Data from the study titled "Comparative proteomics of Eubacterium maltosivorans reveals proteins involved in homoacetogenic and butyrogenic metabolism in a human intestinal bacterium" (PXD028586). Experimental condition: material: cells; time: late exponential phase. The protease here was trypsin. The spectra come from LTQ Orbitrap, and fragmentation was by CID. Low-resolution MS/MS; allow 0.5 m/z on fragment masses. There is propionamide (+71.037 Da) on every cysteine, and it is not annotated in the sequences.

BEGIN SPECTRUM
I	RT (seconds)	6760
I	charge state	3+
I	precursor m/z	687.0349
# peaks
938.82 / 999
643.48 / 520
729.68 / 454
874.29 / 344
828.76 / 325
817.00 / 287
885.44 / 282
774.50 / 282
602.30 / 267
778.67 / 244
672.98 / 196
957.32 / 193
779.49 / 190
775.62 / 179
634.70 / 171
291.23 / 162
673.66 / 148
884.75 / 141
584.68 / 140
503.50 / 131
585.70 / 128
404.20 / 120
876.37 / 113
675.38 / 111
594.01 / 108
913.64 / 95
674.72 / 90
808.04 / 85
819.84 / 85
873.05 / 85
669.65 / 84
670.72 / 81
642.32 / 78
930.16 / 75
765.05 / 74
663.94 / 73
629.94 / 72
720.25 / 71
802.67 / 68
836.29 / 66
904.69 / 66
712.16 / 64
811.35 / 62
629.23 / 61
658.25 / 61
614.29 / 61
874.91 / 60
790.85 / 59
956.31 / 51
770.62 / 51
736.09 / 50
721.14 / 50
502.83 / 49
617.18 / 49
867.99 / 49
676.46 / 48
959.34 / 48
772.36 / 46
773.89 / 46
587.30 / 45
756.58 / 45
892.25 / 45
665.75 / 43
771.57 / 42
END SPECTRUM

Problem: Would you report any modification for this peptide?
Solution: Negative.

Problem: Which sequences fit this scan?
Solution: GKELANDLDTEVTAVVLGSK (prob. 0.99)

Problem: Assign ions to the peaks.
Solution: b12++ (643.48) | b14++ (729.68) | b16++ (828.76) | b17++ (885.44) | y8 (774.50) | y6 (602.30) | b19++ (957.32) | y8 isotope (775.62) | y3 (291.23) | y7 (673.66) | y5 (503.50) | y4 (404.20) | b11++ (594.01) | b18++ (913.64) | y17++ (873.05) | y8-H2O (756.58)